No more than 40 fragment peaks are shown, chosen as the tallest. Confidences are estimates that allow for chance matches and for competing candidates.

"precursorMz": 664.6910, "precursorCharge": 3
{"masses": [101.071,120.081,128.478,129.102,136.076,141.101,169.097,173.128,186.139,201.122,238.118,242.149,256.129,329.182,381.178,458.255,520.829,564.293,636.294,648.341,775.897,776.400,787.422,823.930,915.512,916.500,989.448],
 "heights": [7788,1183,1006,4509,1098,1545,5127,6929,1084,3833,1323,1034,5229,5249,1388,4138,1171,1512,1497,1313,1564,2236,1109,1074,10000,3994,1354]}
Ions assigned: 915.512 = y8, 458.255 = y8++, 564.293 = y10++, 648.341 = y12++, 775.897 = y15++, 201.122 = b2, 329.182 = b3, 129.102 = y1-H2O, 823.930 = y16-NH3++, 173.128 = a2, 141.101 = internal PA-CO, 169.097 = internal PA, 238.118 = internal PAS-H2O, 242.149 = internal LQ, 256.129 = internal PAS, 381.178 = internal PAPD, 101.071 = immonium Q, 136.076 = immonium Y, 776.400 = y15++ isotope
Assignment: SLQLPASPAPDPSPRPAYK (fairly high)
Elemental formula: C90H142N24O27
Theoretical neutral mass: 1991.0476 Da
Bonds covered: 6 of 18
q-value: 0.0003
Organism: Homo sapiens
Observed mass: 1991.051 Da
Order taken from the database: S1-L2, P5-S7, P8-A9, P10-D11, P12-K19

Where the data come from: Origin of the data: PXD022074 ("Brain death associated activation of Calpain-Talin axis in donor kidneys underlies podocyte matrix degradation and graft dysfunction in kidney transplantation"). The sample was sourced from Homo sapiens. Recorded for this sample: run type: fraction series; material: kidney cortex biopsy, pooled; fraction: gel slice 09. Enzyme: trypsin. Spectrometer: Q Exactive HF.